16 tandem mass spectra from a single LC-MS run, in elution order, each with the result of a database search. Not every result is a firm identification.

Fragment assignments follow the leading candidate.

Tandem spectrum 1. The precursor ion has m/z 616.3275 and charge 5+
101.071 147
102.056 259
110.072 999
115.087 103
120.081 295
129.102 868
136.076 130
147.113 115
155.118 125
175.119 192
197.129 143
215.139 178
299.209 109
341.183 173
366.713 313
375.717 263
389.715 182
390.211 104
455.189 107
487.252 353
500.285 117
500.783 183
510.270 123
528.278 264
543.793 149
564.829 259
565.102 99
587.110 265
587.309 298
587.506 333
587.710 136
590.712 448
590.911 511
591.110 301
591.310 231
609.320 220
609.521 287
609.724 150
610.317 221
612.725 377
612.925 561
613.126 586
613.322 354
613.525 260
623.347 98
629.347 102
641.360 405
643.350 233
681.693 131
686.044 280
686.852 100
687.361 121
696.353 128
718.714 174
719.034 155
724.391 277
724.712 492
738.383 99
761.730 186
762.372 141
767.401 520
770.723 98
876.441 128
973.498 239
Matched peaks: 147.113 = y1 +K | 564.829 = y9²⁺ | 629.347 = y10²⁺ +E | 643.350 = y15³⁺ | 686.044 = y16³⁺ +K | 724.391 = y17³⁺ +D | 767.401 = y18³⁺ +E | 528.278 = b4 | 641.360 = b5 +L | 389.715 = b6²⁺ +H | 129.102 = y1-H2O | 510.270 = b4-H2O | 623.347 = b5-H2O | 102.056 = a1 | 215.139 = a2 | 500.285 = a4 | 612.725 = p-H2O⁵⁺ | 612.925 = p-NH3⁵⁺ | 101.071 = imm. Q | 110.072 = imm. H | 613.126 = p-NH3⁵⁺+i | 613.322 = p-NH3⁵⁺+2i | 613.525 = p-NH3⁵⁺+3i
Assignment: ELRELHEDKKRQEEELRGQIREEK
ID confidence: 90%
Share of listed intensity explained: 47%
Protein's organism: Homo sapiens
Observed mass: 3076.601 Da

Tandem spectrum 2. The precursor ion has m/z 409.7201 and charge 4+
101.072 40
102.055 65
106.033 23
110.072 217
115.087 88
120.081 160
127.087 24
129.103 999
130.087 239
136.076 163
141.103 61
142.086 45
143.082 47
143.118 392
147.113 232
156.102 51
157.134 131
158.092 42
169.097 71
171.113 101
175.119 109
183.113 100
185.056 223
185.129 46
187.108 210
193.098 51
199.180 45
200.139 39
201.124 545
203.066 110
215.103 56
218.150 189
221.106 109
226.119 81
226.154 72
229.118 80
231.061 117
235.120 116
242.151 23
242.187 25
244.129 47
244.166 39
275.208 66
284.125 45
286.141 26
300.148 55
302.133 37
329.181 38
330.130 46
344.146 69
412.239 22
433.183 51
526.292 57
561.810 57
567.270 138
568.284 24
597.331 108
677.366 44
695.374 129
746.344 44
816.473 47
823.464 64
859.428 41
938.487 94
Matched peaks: 147.113 = y1 +K | 218.150 = y2 +A | 567.270 = y5 +GYE | 695.374 = y6 +K | 823.464 = y7 +K | 412.239 = y7²⁺ | 938.487 = y8 +D | 526.292 = y9²⁺ +L | 561.810 = y10²⁺ +A | 597.331 = y11²⁺ +A | 229.118 = b2 +ID | 344.146 = b3 +D | 129.103 = y1-H2O | 130.087 = y1-NH3 | 200.139 = y2-H2O | 329.181 = y3-H2O | 677.366 = y6-H2O | 201.124 = a2 | 242.151 = internal VAA | 286.141 = internal DVA | 330.130 = internal DDV | 102.055 = imm. E | 136.076 = imm. Y
Assignment: IDDVAALDKKGYEAK
ID confidence: 99%
Share of listed intensity explained: 50%
Protein's organism: Homo sapiens
Observed mass: 1634.851 Da

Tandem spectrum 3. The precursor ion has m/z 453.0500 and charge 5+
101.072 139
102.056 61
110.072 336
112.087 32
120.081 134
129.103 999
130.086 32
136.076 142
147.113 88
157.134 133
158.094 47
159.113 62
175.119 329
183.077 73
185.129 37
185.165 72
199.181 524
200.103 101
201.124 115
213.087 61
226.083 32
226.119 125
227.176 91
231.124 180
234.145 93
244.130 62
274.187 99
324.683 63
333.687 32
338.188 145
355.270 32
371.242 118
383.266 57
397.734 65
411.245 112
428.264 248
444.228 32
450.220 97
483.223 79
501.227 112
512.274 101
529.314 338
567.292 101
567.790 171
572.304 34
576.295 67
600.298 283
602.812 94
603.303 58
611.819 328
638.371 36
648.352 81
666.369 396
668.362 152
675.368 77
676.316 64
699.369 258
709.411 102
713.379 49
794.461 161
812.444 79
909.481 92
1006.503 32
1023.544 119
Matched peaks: 175.119 = y1 +R | 274.187 = y2 +V | 371.242 = y3 +P | 428.264 = y4 +G | 529.314 = y5 +T | 666.369 = y6 +H | 333.687 = y6²⁺ | 794.461 = y7 +K | 397.734 = y7²⁺ | 909.481 = y8 +D | 1023.544 = y9 +N | 512.274 = y9²⁺ | 576.295 = y10²⁺ +Q | 611.819 = y11²⁺ +A | 668.362 = y12²⁺ +I | 227.176 = b2 +II | 158.094 = y1-NH3 | 648.352 = y6-H2O | 324.683 = y6-H2O²⁺ | 1006.503 = y9-NH3 | 567.292 = y10-H2O²⁺ | 567.790 = y10-NH3²⁺ | 602.812 = y11-H2O²⁺ | 603.303 = y11-NH3²⁺ | 199.181 = a2 | 157.134 = internal IA-CO | 185.129 = internal IA | 200.103 = internal AQ | 244.130 = internal DK | 383.266 = internal VVIA | 101.072 = imm. Q | 102.056 = imm. E | 110.072 = imm. H | 112.087 = imm. R-NH3
Assignment: IIAGDKEVVIAQNDKHTGPVR with an M+1 precursor
ID confidence: 90%
Share of listed intensity explained: 56%
Protein's organism: Homo sapiens
Observed mass: 2260.214 Da (M+1 peak)

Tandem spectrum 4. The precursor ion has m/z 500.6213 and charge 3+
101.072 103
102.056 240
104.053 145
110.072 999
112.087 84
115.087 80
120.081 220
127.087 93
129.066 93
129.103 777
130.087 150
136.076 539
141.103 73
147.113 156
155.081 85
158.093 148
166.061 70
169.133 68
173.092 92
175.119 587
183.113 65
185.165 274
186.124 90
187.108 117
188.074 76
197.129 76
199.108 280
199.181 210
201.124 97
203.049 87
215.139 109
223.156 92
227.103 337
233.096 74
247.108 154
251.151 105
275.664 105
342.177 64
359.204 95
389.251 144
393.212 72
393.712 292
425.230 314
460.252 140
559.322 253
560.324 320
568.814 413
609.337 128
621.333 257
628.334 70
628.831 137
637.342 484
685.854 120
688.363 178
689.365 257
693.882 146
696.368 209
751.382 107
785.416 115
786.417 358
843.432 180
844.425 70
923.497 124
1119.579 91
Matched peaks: 175.119 = y1 +R | 389.251 = y3 +TL | 609.337 = y5 +GY | 696.368 = y6 +S | 923.497 = y9 +GGI | 568.814 = y11²⁺ +GR | 637.342 = y12²⁺ +H | 693.882 = y13²⁺ +L | 158.093 = y1-NH3 | 186.124 = y3-H2O²⁺ | 425.230 = y8-NH3²⁺ | 628.334 = y12-H2O²⁺ | 628.831 = y12-NH3²⁺ | 199.181 = a2 | 183.113 = internal IS-H2O | 197.129 = internal TL-H2O | 201.124 = internal IS | 215.139 = internal TL | 223.156 = internal LH-CO | 251.151 = internal LH | 110.072 = imm. H | 112.087 = imm. R-NH3 | 136.076 = imm. Y
Assignment: ILHGRGGISGYTLR
ID confidence: 99%
Share of listed intensity explained: 44%
Protein's organism: Homo sapiens
Observed mass: 1498.842 Da

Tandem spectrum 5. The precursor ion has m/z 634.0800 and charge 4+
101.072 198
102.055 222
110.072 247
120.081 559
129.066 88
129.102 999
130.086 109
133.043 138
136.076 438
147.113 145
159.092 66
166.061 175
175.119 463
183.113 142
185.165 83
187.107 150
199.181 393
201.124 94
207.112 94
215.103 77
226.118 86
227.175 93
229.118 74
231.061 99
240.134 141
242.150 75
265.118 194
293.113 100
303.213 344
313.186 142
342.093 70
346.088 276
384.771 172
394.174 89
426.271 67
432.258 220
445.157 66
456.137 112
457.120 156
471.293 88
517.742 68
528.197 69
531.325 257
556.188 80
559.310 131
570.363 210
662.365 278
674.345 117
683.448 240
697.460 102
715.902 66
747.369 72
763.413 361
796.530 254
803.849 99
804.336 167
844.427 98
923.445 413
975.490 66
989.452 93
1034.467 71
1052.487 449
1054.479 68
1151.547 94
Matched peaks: 175.119 = y1 +R | 303.213 = y2 +K | 432.258 = y3 +E | 531.325 = y4 +V | 662.365 = y5 +M | 763.413 = y6 +T | 923.445 = y7 +C[+57.0215] | 1052.487 = y8 +E | 1151.547 = y9 +V | 227.175 = b2 +IL | 697.460 = b6 | 796.530 = b7 +V | 1034.467 = y8-H2O | 517.742 = y8-H2O²⁺ | 803.849 = y13-H2O²⁺ | 804.336 = y13-NH3²⁺ | 199.181 = a2 | 346.088 = internal DDD | 445.157 = internal DDDV | 471.293 = internal KKDV | 101.072 = imm. Q | 102.055 = imm. E | 133.043 = imm. C(cam)
Assignment: ILKKDVVIQDDDVEC[+57.0215]TMVEKR
ID confidence: 99%
Share of listed intensity explained: 45%
Observed mass: 2532.291 Da

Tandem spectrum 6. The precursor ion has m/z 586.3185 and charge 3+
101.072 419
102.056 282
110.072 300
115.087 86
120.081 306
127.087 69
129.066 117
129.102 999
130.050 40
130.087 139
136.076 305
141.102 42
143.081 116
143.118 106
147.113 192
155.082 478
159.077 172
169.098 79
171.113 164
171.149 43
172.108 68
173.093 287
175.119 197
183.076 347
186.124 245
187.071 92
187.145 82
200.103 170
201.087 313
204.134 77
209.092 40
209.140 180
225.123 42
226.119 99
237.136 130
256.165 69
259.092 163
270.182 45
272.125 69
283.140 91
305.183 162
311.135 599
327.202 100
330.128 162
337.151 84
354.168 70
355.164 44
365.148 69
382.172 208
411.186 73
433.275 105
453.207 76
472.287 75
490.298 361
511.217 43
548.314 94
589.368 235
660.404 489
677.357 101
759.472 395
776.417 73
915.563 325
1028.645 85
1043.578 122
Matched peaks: 147.113 = y1 +K | 204.134 = y2 +G | 305.183 = y3 +T | 433.275 = y4 +K | 490.298 = y5 +G | 589.368 = y6 +V | 660.404 = y7 +A | 759.472 = y8 +V | 915.563 = y10 +GV | 1028.645 = y11 +L | 201.087 = b2 +EA | 129.102 = y1-H2O | 130.087 = y1-NH3 | 186.124 = y2-H2O | 472.287 = y5-H2O | 183.076 = b2-H2O | 311.135 = b3-H2O | 382.172 = b4-H2O | 453.207 = b5-H2O | 102.056 = a1 | 173.093 = a2 | 115.087 = internal AA-CO | 143.081 = internal AA | 143.118 = internal LG-CO | 159.077 = internal TG | 171.113 = internal LG | 172.108 = internal AQ-CO | 200.103 = internal AQ | 256.165 = internal GVV | 259.092 = internal EE | 270.182 = internal LGV | 272.125 = internal AAE | 327.202 = internal GVVA | 330.128 = internal AEE | 101.072 = imm. Q
Assignment: EAQAAEELGVVAVGKTGK
ID confidence: 99%
Share of listed intensity explained: 69%
Protein's organism: Homo sapiens
Observed mass: 1755.934 Da

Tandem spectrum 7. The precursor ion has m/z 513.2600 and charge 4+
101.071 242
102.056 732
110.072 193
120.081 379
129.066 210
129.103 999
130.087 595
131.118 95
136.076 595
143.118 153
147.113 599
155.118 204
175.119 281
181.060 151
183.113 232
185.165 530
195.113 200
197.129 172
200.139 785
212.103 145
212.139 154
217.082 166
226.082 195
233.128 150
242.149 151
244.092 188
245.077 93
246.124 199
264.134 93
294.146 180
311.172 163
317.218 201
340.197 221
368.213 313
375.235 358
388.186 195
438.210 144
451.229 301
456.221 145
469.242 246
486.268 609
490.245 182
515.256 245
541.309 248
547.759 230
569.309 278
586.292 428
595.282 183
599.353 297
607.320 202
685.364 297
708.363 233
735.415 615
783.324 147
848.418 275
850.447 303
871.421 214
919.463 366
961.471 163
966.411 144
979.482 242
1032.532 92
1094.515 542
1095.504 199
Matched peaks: 147.113 = y1 +K | 317.218 = y3 +GL | 735.415 = y6 +FRD | 368.213 = y6²⁺ | 850.447 = y7 +D | 979.482 = y8 +E | 490.245 = y8²⁺ | 1094.515 = y9 +D | 547.759 = y9²⁺ | 200.139 = b2 +KA | 486.268 = b5 +GTQ | 599.353 = b6 +I | 129.103 = y1-H2O | 130.087 = y1-NH3 | 961.471 = y8-H2O | 183.113 = b2-NH3 | 120.081 = b3-H2O²⁺ | 340.197 = b4-H2O | 469.242 = b5-NH3 | 101.071 = imm. Q | 102.056 = imm. E
Assignment: KAGTQIENIDEDFRDGLK with an M+1 precursor
ID confidence: 80%
Other possibilities: KAGTQIEN[+0.9840]IDEDFRDGLK - 10%
Protein's organism: Homo sapiens
Observed mass: 2049.011 Da (M+1 peak)

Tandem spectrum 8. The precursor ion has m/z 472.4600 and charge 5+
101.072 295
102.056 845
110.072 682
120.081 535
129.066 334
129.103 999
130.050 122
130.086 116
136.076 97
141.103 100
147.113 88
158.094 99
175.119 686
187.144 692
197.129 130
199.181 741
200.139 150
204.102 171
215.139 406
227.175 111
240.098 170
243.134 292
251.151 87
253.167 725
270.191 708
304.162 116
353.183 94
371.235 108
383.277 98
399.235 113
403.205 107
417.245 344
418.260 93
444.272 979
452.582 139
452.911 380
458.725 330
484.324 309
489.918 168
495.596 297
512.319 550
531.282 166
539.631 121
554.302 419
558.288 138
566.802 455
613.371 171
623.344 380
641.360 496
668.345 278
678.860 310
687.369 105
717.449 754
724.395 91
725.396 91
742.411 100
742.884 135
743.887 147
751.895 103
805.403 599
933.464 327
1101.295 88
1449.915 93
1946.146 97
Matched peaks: 175.119 = y1 +R | 304.162 = y2 +E | 417.245 = y3 +L | 554.302 = y4 +H | 668.345 = y5 +N | 805.403 = y6 +H | 403.205 = y6²⁺ | 933.464 = y7 +Q | 531.282 = y8²⁺ +K | 566.802 = y9²⁺ +A | 623.344 = y10²⁺ +L | 687.369 = y11²⁺ +Q | 751.895 = y12²⁺ +E | 270.191 = b2 +IR | 383.277 = b3 +L | 512.319 = b4 +E | 641.360 = b5 +E | 742.411 = b6 +T | 158.094 = y1-NH3 | 399.235 = y3-H2O | 458.725 = y7-NH3²⁺ | 558.288 = y9-NH3²⁺ | 678.860 = y11-NH3²⁺ | 742.884 = y12-H2O²⁺ | 253.167 = b2-NH3 | 724.395 = b6-H2O | 484.324 = a4 | 613.371 = a5 | 187.144 = internal TL-CO | 197.129 = internal TL-H2O | 200.139 = internal AK | 215.139 = internal TL | 243.134 = internal LE | 251.151 = internal HL | 101.072 = imm. Q | 102.056 = imm. E | 110.072 = imm. H | 725.396 = b6-H2O+i
Assignment: IRLEETLEQLAKQHNHLER with an M+1 precursor
ID confidence: 90%
Share of listed intensity explained: 63%
Protein's organism: Homo sapiens
Observed mass: 2357.264 Da (M+1 peak)

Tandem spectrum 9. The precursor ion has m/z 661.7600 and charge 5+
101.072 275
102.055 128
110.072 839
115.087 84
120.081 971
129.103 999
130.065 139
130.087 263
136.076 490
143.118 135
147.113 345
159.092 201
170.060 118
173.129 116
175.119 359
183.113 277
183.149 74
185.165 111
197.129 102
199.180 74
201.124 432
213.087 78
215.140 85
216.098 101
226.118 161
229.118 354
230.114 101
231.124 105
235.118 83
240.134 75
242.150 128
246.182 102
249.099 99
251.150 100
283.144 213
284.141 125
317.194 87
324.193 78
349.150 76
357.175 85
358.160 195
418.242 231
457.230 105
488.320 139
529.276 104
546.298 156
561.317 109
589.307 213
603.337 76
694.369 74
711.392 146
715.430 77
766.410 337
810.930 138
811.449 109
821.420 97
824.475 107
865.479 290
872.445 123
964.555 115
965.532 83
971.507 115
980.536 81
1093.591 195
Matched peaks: 147.113 = y1 +K | 246.182 = y2 +V | 715.430 = y6 | 980.536 = y8 +HQ | 810.930 = y14²⁺ | 324.193 = b3 +[-17.0265]-QVL | 589.307 = b5 +QH | 872.445 = b7 +PW | 971.507 = b8 +V | 821.420 = b21³⁺ | 129.103 = y1-H2O | 130.087 = y1-NH3 | 183.113 = a2 | 561.317 = a5 | 357.175 = internal QDL | 101.072 = imm. Q | 110.072 = imm. H | 159.092 = imm. W
Assignment: [-17.0265]-QVLQHPWVTQKDKLPQSQLSHQDLQLVK
ID confidence: 90%
Share of listed intensity explained: 36%
Protein's organism: Homo sapiens
Observed mass: 3303.764 Da

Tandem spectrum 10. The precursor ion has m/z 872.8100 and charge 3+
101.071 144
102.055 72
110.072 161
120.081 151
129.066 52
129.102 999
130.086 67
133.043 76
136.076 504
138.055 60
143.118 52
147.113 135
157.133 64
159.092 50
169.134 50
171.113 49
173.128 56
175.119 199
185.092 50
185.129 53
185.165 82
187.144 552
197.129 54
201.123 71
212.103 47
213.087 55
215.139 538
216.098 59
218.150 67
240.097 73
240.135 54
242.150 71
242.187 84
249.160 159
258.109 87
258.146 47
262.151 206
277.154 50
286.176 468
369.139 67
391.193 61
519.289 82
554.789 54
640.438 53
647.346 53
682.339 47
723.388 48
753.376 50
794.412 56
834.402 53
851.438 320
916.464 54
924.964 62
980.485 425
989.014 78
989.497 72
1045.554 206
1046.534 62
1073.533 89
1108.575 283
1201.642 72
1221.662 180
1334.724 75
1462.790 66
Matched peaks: 175.119 = y1 +R | 262.151 = y2 +S | 391.193 = y3 +E | 519.289 = y4 +K | 647.346 = y5 +Q | 794.412 = y6 +F | 851.438 = y7 +G | 980.485 = y8 +E | 1108.575 = y9 +K | 554.789 = y9²⁺ | 1221.662 = y10 +L | 1334.724 = y11 +L | 1462.790 = y12 +Q | 924.964 = y15²⁺ +EQE | 989.014 = y16²⁺ +Q | 1045.554 = y17²⁺ +L | 1201.642 = y20²⁺ +ALK | 215.139 = b2 +TL | 286.176 = b3 +A | 640.438 = b6 +LKL | 834.402 = y7-NH3 | 723.388 = y12-NH3²⁺ | 916.464 = y15-NH3²⁺ | 197.129 = b2-H2O | 187.144 = a2 | 157.133 = internal LA-CO | 185.129 = internal LA | 240.097 = internal QE-H2O | 240.135 = internal KE-H2O | 242.150 = internal LQ | 242.187 = internal LK | 258.109 = internal QE | 258.146 = internal KE | 101.071 = imm. Q | 102.055 = imm. E | 120.081 = imm. F
Assignment: TLALKLQEQEQLLKEGFQKESR
ID confidence: 90%
Share of listed intensity explained: 61%
Protein's organism: Homo sapiens
Observed mass: 2615.408 Da

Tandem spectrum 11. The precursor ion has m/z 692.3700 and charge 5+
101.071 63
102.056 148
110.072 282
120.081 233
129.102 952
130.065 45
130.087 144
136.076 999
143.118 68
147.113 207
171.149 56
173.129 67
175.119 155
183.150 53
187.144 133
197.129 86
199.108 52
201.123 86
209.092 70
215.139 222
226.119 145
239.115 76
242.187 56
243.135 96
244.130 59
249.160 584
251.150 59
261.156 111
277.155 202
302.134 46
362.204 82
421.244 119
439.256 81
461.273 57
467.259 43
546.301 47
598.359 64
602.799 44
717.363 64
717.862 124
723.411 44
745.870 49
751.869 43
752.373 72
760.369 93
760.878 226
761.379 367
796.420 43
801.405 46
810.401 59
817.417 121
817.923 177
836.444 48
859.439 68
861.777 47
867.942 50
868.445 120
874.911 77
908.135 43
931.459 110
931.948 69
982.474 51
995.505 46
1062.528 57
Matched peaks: 147.113 = y1 +K | 261.156 = y2 +N | 362.204 = y3 +T | 461.273 = y4 +V | 745.870 = y13²⁺ | 810.401 = y14²⁺ +E | 874.911 = y15²⁺ +E | 931.459 = y16²⁺ +L | 995.505 = y17²⁺ +K | 861.777 = y22³⁺ | 277.155 = b2 +LY | 129.102 = y1-H2O | 130.087 = y1-NH3 | 244.130 = y2-NH3 | 249.160 = a2 | 302.134 = internal ATE | 102.056 = imm. E | 110.072 = imm. H | 120.081 = imm. F | 136.076 = imm. Y
Assignment: LYLENKIHTLELKLEESHNRFSATEVTNK with an M+1 precursor
ID confidence: 90%
Share of listed intensity explained: 53%
Protein's organism: Homo sapiens
Observed mass: 3456.814 Da (M+1 peak)

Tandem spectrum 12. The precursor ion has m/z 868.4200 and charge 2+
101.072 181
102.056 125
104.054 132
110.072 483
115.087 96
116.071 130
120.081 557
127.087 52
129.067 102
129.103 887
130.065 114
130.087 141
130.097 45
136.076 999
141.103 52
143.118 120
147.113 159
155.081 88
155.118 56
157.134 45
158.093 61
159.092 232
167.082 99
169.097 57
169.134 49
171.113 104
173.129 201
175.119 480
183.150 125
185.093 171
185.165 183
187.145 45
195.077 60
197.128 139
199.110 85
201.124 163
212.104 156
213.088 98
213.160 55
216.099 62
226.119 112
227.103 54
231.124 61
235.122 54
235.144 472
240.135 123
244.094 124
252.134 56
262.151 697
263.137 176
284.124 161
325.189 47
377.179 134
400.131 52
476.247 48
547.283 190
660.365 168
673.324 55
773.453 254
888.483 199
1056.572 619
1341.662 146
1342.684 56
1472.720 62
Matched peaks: 175.119 = y1 +R | 262.151 = y2 +S | 377.179 = y3 +D | 476.247 = y4 +V | 547.283 = y5 +A | 660.365 = y6 +L | 773.453 = y7 +L | 888.483 = y8 +D | 1056.572 = y10 +PA | 263.137 = b2 +YV | 158.093 = y1-NH3 | 1341.662 = b13-H2O | 235.144 = a2 | 141.103 = internal PA-CO | 143.118 = internal AV-CO | 169.097 = internal PA | 171.113 = internal AV | 212.104 = internal NP | 284.124 = internal PAD | 104.054 = imm. M | 136.076 = imm. Y
Assignment: YVMGN[+0.9840]NPADLLAVDSR
ID confidence: 55%
Other possibilities: YVMGNN[+0.9840]PADLLAVDSR - 35%; YVMGNNPADLLAVDSR with an M+1 precursor - 10%
Protein's organism: Homo sapiens
Observed mass: 1734.825 Da

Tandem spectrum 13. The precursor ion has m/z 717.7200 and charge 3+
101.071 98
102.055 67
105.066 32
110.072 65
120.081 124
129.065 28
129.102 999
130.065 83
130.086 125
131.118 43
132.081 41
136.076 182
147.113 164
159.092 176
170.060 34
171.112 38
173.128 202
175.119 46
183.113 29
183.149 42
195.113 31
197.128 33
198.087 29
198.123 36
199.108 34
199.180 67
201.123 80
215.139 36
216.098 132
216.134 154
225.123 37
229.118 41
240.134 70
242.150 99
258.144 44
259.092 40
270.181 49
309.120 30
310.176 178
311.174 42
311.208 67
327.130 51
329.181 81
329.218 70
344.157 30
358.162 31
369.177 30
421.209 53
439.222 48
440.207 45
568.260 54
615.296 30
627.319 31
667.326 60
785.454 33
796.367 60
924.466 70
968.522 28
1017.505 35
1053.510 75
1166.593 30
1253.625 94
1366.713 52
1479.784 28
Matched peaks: 147.113 = y1 +K | 310.176 = y2 +Y | 439.222 = y3 +E | 568.260 = y4 +E | 667.326 = y5 +V | 796.367 = y6 +E | 924.466 = y7 +K | 1053.510 = y8 +E | 1166.593 = y9 +L | 1253.625 = y10 +S | 627.319 = y10²⁺ | 1366.713 = y11 +L | 1479.784 = y12 +L | 968.522 = y16²⁺ | 216.134 = b2 +SK | 329.218 = b3 +L | 785.454 = b7 | 129.102 = y1-H2O | 130.086 = y1-NH3 | 421.209 = y3-H2O | 198.123 = b2-H2O | 199.108 = b2-NH3 | 311.208 = b3-H2O | 311.174 = internal LQS-H2O | 329.181 = internal LQS | 344.157 = internal QSQ | 358.162 = internal EVE | 101.071 = imm. Q | 102.055 = imm. E | 136.076 = imm. Y
Assignment: SKLQSQLLSLEKEVEEYK
ID confidence: 99%
Share of listed intensity explained: 61%
Protein's organism: Homo sapiens
Observed mass: 2150.138 Da

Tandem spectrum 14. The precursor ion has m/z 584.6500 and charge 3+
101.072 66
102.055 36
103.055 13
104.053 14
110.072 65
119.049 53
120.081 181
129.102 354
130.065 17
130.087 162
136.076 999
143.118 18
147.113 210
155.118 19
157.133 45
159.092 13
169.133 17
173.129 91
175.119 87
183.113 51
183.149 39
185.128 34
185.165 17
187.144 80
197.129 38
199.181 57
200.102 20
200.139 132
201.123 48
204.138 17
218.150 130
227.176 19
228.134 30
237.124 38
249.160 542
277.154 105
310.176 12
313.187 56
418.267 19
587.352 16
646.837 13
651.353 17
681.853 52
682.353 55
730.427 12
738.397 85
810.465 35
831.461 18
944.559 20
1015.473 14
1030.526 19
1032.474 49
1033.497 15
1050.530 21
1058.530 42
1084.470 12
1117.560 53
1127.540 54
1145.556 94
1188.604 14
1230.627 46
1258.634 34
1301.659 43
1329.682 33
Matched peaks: 147.113 = y1 +K | 218.150 = y2 +A | 418.267 = y4 +SL | 1050.530 = y9 | 681.853 = y12²⁺ +AQL | 738.397 = y13²⁺ +I | 277.154 = b2 +YI | 129.102 = y1-H2O | 130.087 = y1-NH3 | 200.139 = y2-H2O | 201.123 = y2-NH3 | 1033.497 = y9-NH3 | 1188.604 = b10-NH3 | 249.160 = a2 | 157.133 = internal IA-CO | 185.128 = internal IA | 199.181 = internal II-CO | 200.102 = internal AQ | 227.176 = internal II | 313.187 = internal IAQ | 101.072 = imm. Q | 102.055 = imm. E | 104.053 = imm. M | 136.076 = imm. Y | 682.353 = y12²⁺+i
Assignment: YIIAQLMRDTESLAK
ID confidence: 90%
Share of listed intensity explained: 68%
Protein's organism: Homo sapiens
Observed mass: 1750.928 Da

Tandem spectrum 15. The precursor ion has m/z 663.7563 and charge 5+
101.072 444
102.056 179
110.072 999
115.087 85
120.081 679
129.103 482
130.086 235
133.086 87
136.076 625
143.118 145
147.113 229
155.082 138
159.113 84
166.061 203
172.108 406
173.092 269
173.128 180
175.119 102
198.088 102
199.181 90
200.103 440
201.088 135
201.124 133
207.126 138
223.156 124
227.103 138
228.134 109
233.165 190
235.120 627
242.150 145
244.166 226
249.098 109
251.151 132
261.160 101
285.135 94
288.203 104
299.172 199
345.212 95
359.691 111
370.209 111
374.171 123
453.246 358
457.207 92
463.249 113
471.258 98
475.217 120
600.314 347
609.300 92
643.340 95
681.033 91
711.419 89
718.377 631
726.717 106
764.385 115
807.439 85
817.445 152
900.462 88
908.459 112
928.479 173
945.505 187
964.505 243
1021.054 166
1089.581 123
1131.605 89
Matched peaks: 147.113 = y1 +K | 463.249 = y7²⁺ | 609.300 = y9²⁺ +YE | 964.505 = y15²⁺ | 643.340 = y15³⁺ | 1021.054 = y16²⁺ +L | 681.033 = y16³⁺ | 1089.581 = y17²⁺ +H | 726.717 = y17³⁺ | 201.088 = b2 +AE | 129.103 = y1-H2O | 130.086 = y1-NH3 | 908.459 = y7-NH3 | 173.092 = a2 | 101.072 = imm. Q | 102.056 = imm. E | 110.072 = imm. H | 120.081 = imm. F | 136.076 = imm. Y
Assignment: AEPHFLSILQHLLLVRNDYEARPQYYK with an M+1 precursor
ID confidence: 90%
Share of listed intensity explained: 41%
Protein's organism: Homo sapiens
Observed mass: 3313.745 Da (M+1 peak)

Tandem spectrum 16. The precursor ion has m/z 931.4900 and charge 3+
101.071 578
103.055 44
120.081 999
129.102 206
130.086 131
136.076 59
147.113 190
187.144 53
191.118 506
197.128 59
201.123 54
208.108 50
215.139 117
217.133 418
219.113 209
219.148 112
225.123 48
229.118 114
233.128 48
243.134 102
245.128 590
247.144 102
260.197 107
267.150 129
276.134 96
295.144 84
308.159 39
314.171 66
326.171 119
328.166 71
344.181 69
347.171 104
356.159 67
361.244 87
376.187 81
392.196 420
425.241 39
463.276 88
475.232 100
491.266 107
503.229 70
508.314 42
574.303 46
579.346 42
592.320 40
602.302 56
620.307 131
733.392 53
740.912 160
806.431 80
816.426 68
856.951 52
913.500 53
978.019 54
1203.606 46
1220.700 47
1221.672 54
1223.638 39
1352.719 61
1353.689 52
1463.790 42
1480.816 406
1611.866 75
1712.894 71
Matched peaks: 147.113 = y1 +K | 260.197 = y2 +L | 361.244 = y3 +T | 508.314 = y4 +F | 579.346 = y5 +A | 1220.700 = y11 | 1480.816 = y13 +PY | 740.912 = y13²⁺ | 1611.866 = y14 +M | 806.431 = y14²⁺ | 1712.894 = y15 +T | 856.951 = y15²⁺ | 913.500 = y16²⁺ +L | 978.019 = y17²⁺ +E | 219.113 = b2 +AF | 347.171 = b3 +Q | 129.102 = y1-H2O | 130.086 = y1-NH3 | 1463.790 = y13-NH3 | 191.118 = a2 | 187.144 = internal LT-CO | 197.128 = internal LT-H2O | 201.123 = internal VE-CO | 215.139 = internal LT | 217.133 = internal PF-CO | 219.148 = internal FV-CO | 225.123 = internal EL-H2O | 229.118 = internal VE | 243.134 = internal EL | 245.128 = internal PF | 247.144 = internal FV | 267.150 = internal FF-CO | 276.134 = internal FQ | 295.144 = internal FF | 326.171 = internal ELT-H2O | 344.181 = internal ELT | 376.187 = internal FVE | 392.196 = internal PFF | 491.266 = internal PFFV | 620.307 = internal PFFVE | 733.392 = internal PFFVEL | 101.071 = imm. Q | 120.081 = imm. F | 136.076 = imm. Y
Assignment: AFQPFFVELTMPYSVIRGEAFTLK with an M+1 precursor
ID confidence: 90%
Share of listed intensity explained: 87%
Protein's organism: Homo sapiens
Observed mass: 2791.448 Da (M+1 peak)

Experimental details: Organism of origin: Homo sapiens. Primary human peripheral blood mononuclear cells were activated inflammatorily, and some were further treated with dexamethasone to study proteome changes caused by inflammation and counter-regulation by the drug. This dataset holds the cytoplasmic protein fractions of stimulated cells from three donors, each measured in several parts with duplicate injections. Sample details: material: peripheral blood mononuclear cells; treatment: inflammatory stimulation; extract: cytoplasmic protein fraction; method: Q Exactive, shotgun LC-MS/MS. The peptides come from proteins digested with trypsin. Fragmentation = HCD.